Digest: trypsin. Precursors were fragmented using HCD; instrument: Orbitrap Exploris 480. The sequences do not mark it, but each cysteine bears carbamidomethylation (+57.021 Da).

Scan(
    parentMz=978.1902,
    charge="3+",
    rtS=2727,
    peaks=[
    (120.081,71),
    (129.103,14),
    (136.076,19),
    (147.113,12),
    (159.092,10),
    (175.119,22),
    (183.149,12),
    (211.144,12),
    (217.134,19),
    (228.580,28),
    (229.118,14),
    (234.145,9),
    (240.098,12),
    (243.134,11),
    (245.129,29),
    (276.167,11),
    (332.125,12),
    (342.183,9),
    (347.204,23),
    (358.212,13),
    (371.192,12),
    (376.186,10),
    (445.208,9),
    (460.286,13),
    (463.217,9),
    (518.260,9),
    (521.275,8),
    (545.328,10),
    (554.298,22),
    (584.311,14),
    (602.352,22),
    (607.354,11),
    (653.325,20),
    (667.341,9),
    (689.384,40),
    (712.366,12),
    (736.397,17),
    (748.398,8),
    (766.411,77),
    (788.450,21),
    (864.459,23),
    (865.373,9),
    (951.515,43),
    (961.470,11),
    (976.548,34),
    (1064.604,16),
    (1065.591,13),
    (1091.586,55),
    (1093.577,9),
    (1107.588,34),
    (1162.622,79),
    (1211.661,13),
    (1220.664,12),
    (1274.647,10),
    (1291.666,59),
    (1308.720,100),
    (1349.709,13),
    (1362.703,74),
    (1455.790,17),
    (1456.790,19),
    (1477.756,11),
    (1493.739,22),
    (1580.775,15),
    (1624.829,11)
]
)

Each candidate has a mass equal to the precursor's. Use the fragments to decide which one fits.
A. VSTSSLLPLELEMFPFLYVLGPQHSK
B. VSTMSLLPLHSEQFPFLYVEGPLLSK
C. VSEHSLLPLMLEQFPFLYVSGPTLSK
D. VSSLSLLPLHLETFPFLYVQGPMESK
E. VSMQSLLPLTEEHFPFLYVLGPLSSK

VSEHSLLPLMLEQFPFLYVSGPTLSK, choice C. b and y ions that find a matching peak: 4 for A, 3 for B, 20 for C, 2 for D and 2 for E.

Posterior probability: 0.99
Interpreted peaks: 120.081 -> immonium F, 129.103 -> y1-H2O, 136.076 -> immonium Y, 147.113 -> y1, 183.149 -> int LP-CO, 211.144 -> int LP, 217.134 -> int FP-CO, 234.145 -> y2, 243.134 -> int LE, 245.129 -> int FP, 342.183 -> int PLM, 358.212 -> int PFL, 371.192 -> int LEQ, 518.260 -> int LEQF, 521.275 -> int PFLY, 545.328 -> y5, 554.298 -> b10++, 584.311 -> int PLMLE, 602.352 -> y6, 653.325 -> b6, 689.384 -> y7, 712.366 -> int PLMLEQ, 748.398 -> b7-H2O, 766.411 -> b7, 788.450 -> y8, 951.515 -> y9, 976.548 -> b9, 1064.604 -> y10, 1107.588 -> b10, 1211.661 -> y11, 1220.664 -> b11, 1308.720 -> y12, 1349.709 -> b12, 1455.790 -> y13, 1456.790 -> y13 13C, 1477.756 -> b13, 1624.829 -> b14
Likely interfering peptide: LDFSMAEALNQEFLATR (2+, m/z 978.49): 175.119 -> y1, 229.118 -> b2, 276.167 -> y2, 347.204 -> y3, 376.186 -> b3, 460.286 -> y4, 463.217 -> b4, 607.354 -> y5, 736.397 -> y6, 864.459 -> y7, 865.373 -> b8, 1091.586 -> y9, 1162.622 -> y10, 1291.666 -> y11, 1362.703 -> y12, 1493.739 -> y13, 1580.775 -> y14